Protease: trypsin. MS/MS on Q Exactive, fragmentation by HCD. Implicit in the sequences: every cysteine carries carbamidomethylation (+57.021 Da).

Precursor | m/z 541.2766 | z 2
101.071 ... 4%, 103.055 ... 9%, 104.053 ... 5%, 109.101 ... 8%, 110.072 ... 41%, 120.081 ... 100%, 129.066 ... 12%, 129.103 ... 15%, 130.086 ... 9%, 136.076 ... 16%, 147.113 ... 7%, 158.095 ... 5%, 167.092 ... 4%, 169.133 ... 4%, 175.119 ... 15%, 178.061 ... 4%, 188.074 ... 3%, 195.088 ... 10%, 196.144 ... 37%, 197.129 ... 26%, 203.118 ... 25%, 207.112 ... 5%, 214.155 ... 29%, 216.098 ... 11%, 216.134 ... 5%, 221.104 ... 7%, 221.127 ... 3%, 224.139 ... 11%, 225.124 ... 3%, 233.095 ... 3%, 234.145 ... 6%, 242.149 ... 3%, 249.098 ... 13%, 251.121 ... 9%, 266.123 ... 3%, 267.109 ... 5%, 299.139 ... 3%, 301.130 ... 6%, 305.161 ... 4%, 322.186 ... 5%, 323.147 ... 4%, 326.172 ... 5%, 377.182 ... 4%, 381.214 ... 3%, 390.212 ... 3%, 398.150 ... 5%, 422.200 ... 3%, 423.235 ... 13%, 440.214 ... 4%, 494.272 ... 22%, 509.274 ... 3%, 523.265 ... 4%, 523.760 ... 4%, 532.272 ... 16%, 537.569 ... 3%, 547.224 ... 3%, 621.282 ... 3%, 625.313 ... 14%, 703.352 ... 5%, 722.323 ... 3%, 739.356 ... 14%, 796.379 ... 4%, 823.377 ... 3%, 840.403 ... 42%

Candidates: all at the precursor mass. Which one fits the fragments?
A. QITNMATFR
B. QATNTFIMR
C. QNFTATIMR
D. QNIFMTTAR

A = QITNMATFR. Ion types: b and y; matched: 8 for A, 1 for B, 1 for C and 1 for D.

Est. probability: 99%
What each peak is: {"120.081": "immonium F", "840.403": "y7", "214.155": "a2", "494.272": "y4", "532.272": "precursor-H2O++", "175.119": "y1", "625.313": "y5", "739.356": "y6", "423.235": "y3", "216.098": "internal TN", "224.139": "b2-H2O", "158.095": "y1-NH3", "326.172": "b3-NH3", "104.053": "immonium M", "322.186": "y2", "101.071": "a1", "440.214": "b4-NH3", "305.161": "y2-NH3", "823.377": "y7-NH3", "242.149": "b2", "722.323": "y6-NH3", "225.124": "b2-NH3"}